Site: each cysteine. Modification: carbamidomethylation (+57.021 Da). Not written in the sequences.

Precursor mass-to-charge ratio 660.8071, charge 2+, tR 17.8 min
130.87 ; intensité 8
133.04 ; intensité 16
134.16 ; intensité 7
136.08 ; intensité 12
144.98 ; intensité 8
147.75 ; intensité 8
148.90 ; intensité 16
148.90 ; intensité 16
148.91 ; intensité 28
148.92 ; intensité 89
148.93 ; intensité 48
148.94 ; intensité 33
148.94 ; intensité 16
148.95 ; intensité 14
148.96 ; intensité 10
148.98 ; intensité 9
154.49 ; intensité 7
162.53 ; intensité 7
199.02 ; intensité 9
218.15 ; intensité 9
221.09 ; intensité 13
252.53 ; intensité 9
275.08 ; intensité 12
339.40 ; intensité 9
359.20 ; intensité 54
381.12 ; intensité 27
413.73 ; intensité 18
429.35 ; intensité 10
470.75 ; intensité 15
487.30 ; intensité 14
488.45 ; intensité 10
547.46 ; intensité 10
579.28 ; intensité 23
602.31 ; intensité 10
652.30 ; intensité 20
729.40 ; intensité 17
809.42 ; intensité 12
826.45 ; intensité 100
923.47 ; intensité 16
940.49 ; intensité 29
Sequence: YGCNPNQKPSR (very high)
PTMs: only the fixed ones
Mass error: -3.3 ppm
Backbone bonds with an ion: 7 of 10
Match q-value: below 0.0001
Measured neutral mass: 1319.600 Da
Order not shown by the fragments: N6-Q7, P9-R11
Annotation: 359.20 = y3, 487.30 = y4, 729.40 = y6, 826.45 = y7, 413.73 = y7²⁺, 940.49 = y8, 470.75 = y8²⁺, 579.28 = y10²⁺, 221.09 = b2, 381.12 = b3, 923.47 = y8-NH3, 652.30 = precursor-NH3²⁺, 275.08 = int CN, 133.04 = immonium C(cam), 136.08 = immonium Y

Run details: Source organism: Prevotella intermedia ATCC 25611 = DSM 20706. Conditions of this sample: strain: ATCC 25611. The digest was prepared with trypsin. The peptides were measured on Orbitrap Fusion Lumos.